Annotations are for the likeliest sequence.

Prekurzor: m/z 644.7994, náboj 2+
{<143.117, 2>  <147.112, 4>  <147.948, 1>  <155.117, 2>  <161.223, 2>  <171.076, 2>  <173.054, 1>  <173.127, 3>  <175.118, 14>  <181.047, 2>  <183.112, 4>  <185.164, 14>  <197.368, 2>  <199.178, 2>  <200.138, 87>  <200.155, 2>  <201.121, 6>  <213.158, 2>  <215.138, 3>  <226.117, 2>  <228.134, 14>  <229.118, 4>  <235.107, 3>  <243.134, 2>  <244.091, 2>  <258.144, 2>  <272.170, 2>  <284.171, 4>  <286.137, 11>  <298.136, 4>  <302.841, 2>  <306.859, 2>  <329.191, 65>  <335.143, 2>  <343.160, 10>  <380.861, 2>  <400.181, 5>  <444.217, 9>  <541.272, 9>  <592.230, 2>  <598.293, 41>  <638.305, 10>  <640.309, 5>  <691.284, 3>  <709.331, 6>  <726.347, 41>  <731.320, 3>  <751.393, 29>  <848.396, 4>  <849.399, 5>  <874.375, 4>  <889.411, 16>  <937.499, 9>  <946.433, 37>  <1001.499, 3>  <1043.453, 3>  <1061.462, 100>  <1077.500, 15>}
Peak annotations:
ion	m/z
internal-DG	173.054
y1+	175.118
a2+	200.138
internal-LD-CO	201.121
b2+	228.134
internal-LD	229.118
y2+	272.170
internal-LDG	286.137
y3+	329.191
b3+	343.160
b4+	400.181
y4+	444.217
y5+	541.272
y6+	598.293
y7-NH3+	709.331
y7+	726.347
y8+	889.411
y9+	946.433
y10-H2O+	1043.453
y10+	1061.462
Plausible peptides:
- (+57.02)-GLDGYQGPDGPR | 0.65
Precursor neutral mass: 1287.584 Da

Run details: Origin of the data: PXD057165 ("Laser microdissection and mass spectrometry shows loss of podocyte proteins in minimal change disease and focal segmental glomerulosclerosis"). Sample from Homo sapiens. Conditions of this sample: material: kidney glomeruli (laser-microdissected, FFPE biopsy); clinical group: control (time zero kidney transplant). Proteins were proteolysed with trypsin. The instrument in this experiment was Q Exactive.